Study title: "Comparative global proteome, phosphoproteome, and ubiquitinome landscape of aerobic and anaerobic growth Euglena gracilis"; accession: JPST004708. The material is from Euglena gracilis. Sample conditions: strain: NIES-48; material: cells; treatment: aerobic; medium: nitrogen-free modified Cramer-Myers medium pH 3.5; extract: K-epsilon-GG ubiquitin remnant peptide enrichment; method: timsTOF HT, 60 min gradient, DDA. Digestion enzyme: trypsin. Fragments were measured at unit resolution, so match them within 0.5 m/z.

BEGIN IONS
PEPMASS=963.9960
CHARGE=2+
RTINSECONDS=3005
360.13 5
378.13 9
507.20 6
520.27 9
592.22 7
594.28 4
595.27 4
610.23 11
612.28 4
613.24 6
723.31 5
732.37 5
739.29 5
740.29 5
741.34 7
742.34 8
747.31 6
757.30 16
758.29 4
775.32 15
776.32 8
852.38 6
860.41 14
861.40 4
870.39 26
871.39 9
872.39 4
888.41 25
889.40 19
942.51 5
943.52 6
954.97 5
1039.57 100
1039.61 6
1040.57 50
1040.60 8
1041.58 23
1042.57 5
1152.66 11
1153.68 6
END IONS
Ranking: {"FETFSYLPPLSDAQIAK": "90%"}
PTMs: none
Elemental formula: C91H135N19O27
Monoisotopic mass: 1925.9775 Da
Error: -0.0 ppm
Matched intensity: 60%
Bonds covered: 6 of 16
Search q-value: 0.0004
From protein: Ribulose bisphosphate carboxylase small subunit, chloroplastic (RBCS, P16881)
Order not fixed by the main ion series: F1-T3, F4-S5, P9-L10, S11-K17
Identified fragments: 732.37 y7, 942.51 y9, 1039.57 y10, 520.27 y10(2+), 1152.66 y11, 378.13 b3, 612.28 b5, 775.32 b6, 888.41 b7, 360.13 b3-18, 507.20 b4-18, 594.28 b5-18, 757.30 b6-18, 870.39 b7-18, 747.31 a6, 860.41 a7, 954.97 prec-18(2+), 776.32 b6 M+1, 871.39 b7-18 M+1, 1153.68 y11 M+1